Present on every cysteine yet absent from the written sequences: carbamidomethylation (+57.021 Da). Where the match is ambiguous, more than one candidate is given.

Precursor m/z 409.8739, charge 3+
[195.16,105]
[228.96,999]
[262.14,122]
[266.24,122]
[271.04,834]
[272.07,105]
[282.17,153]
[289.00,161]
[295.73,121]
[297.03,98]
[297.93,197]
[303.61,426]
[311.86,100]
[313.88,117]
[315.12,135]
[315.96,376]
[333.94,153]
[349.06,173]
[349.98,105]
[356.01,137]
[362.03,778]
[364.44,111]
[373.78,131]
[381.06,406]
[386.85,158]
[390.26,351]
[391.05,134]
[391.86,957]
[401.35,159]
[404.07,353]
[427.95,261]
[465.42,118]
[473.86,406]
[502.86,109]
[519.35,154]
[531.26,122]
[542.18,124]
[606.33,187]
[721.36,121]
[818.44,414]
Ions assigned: {"y9^3": 362.03, "y5^2": 303.61, "y7": 818.44, "y8^2": 473.86, "y10^3": 381.06, "p-H2O^3": 404.07, "y3": 390.26, "y5": 606.33, "y4": 519.35, "b3": 282.17, "y9^2": 542.18, "y2": 262.14, "y6": 721.36, "b6^2": 311.86}
Match: SGHKPDSEKSR (0.99)
Mods: none
Theoretical neutral mass: 1226.6004 Da
Matched intensity: 40%
Cleavages seen: 9 of 10
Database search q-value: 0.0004
Protein match: Protein bassoon isoform X1 (BSN, A0ABM5FKL8)
Measured neutral mass: 1226.600 Da
Order not shown by the fragments: S10-R11

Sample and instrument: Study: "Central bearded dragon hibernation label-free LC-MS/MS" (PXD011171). Organism of origin: Pogona vitticeps. Proteins were cut into peptides with trypsin. For these measurements the instrument was Orbitrap Fusion Lumos. Fragments were measured at unit resolution, so match them within 0.5 m/z.